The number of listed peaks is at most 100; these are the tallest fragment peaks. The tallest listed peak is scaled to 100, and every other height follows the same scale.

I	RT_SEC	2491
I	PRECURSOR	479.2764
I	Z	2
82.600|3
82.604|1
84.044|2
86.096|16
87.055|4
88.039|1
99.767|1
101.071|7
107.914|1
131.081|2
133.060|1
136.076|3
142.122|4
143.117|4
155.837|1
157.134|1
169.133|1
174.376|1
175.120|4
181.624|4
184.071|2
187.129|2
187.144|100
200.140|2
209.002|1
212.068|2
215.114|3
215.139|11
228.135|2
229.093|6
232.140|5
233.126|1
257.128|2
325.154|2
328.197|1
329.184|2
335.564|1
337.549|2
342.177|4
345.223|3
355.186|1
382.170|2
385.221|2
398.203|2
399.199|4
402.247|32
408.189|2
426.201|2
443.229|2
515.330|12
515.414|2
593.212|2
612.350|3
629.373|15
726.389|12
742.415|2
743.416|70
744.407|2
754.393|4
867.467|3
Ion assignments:
* 175.120 = y1
* 232.140 = y2
* 345.223 = y3
* 402.247 = y4
* 515.330 = y5
* 629.373 = y6
* 743.416 = y7
* 215.139 = b2
* 329.184 = b3
* 443.229 = b4
* 215.114 = y2-NH3
* 328.197 = y3-NH3
* 385.221 = y4-NH3
* 612.350 = y6-NH3
* 726.389 = y7-NH3
* 426.201 = b4-NH3
* 187.144 = a2
* 200.140 = IN-CO internal
* 228.135 = IN internal
* 229.093 = NN internal
* 342.177 = INN internal
* 399.199 = NNLG internal
* 86.096 = imm L/I
* 87.055 = imm N
Candidate peptides:
* TINNLGIGR (99%)
Elemental formula: C40H72N14O13 | Intensity explained: 81% | Bonds covered: 7 of 8 | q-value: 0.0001 | Measured neutral mass: 956.538 Da | Termini: one end was not made by the enzyme

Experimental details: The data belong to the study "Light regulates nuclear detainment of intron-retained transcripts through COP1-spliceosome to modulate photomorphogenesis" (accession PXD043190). This one is from Arabidopsis thaliana. The sample: genotype: DCS1 overexpression (YFP tag); treatment: immunoprecipitation bait DCS1 (YFP tag). The digesting enzyme was trypsin. Mass spectrometer: Orbitrap Fusion. Fragmentation method: HCD.